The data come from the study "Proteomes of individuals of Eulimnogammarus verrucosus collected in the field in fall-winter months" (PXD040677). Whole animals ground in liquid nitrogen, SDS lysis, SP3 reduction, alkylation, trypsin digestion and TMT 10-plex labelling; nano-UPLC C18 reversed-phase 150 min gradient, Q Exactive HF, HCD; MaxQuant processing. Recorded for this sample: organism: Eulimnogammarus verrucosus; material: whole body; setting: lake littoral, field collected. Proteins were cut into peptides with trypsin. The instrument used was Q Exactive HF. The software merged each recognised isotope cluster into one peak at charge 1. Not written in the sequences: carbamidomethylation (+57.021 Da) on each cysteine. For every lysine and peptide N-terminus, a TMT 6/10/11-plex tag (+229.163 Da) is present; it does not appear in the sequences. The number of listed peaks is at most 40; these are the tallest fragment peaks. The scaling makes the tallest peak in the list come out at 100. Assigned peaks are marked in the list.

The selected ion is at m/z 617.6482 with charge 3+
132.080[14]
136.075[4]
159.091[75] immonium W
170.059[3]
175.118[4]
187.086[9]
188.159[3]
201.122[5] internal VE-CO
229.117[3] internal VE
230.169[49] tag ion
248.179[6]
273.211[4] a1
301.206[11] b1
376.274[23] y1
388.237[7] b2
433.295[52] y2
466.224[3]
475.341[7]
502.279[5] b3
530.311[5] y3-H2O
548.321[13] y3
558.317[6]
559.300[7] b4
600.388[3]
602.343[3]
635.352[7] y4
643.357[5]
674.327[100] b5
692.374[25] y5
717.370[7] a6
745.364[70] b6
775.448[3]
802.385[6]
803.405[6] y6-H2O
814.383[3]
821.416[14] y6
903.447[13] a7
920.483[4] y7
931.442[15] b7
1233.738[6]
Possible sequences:
#1 ASNGDAWVEGSDGK (0.99)
Elemental formula: C73[13C]8H125N19[15N]2O28
Theoretical neutral mass: 1849.9212 Da
Precursor error: +0.8 ppm
Share of listed intensity explained: 85%
Cleavages seen: 13 of 13
Precursor neutral mass: 1849.923 Da
Order not shown by the fragments: none